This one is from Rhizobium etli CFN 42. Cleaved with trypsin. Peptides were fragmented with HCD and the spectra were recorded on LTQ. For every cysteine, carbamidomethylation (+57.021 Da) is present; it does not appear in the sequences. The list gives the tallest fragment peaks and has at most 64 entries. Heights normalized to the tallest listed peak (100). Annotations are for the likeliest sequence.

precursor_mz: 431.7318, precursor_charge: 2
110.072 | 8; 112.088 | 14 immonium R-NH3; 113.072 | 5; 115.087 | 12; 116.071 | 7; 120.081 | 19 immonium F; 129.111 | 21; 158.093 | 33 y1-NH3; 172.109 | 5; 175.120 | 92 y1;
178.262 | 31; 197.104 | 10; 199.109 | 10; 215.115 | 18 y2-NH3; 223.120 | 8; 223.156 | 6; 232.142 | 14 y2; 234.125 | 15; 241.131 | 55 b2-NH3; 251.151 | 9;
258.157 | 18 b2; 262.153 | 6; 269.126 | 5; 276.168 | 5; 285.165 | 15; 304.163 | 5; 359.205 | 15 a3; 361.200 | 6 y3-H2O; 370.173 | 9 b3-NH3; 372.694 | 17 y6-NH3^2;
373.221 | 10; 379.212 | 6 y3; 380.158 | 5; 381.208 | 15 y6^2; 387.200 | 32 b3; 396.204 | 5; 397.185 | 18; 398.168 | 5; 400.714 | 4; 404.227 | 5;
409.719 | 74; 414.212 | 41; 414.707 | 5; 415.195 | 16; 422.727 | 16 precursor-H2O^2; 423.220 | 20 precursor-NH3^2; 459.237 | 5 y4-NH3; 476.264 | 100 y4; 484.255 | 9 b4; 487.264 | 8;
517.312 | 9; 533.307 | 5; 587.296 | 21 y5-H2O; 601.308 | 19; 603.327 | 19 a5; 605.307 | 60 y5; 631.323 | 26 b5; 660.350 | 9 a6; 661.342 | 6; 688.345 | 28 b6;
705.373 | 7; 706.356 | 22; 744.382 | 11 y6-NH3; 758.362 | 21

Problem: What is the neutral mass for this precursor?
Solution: It comes to 861.449 Da, via (m/z − 1.00728) × 2.

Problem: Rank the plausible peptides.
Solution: TREPFGR (secure)

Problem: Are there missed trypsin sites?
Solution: 1: after R2.

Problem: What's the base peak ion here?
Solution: The peak at m/z 476.264 is the ion y4, which here means the last 4 residues (PFGR), charge 1+.

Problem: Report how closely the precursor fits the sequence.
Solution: The error is +3.9 ppm, given a calculated m/z of 431.7301.

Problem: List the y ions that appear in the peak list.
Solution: y1, y2, y3, y4, y5 and y6.